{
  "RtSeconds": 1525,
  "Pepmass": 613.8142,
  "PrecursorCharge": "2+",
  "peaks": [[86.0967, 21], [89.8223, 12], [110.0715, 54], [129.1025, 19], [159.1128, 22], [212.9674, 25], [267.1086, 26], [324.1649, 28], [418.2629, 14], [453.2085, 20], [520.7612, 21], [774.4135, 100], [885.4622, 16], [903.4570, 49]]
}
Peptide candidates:
#1 SVHEPMQTGIK	0.90
Modifications: none | Elemental formula: C52H87N15O17S | Calculated mass: 1225.6125 Da | Precursor error: +1.1 ppm | Intensity explained: 88% | Bond coverage: 4 of 10 | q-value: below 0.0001 | From protein: F0F1 ATP synthase subunit alpha (atpA, A0ACD4B1R8) | Order taken from the database: S1-V2, P5-Q7, T8-K11
Fragment ions:
86.0967: imm(L/I)
110.0715: imm(H)
129.1025: y1-H2O
159.1128: a2
267.1086: int. HE
324.1649: b3
418.2629: y4
453.2085: b4
520.7612: y9 2+
774.4135: y7
903.4570: y8

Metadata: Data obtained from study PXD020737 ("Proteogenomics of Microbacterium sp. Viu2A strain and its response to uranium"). The sample was prepared from Microbacterium sp. Conditions of this sample: strain: Viu2A. Digestion: trypsin. Spectra were acquired on Q Exactive HF.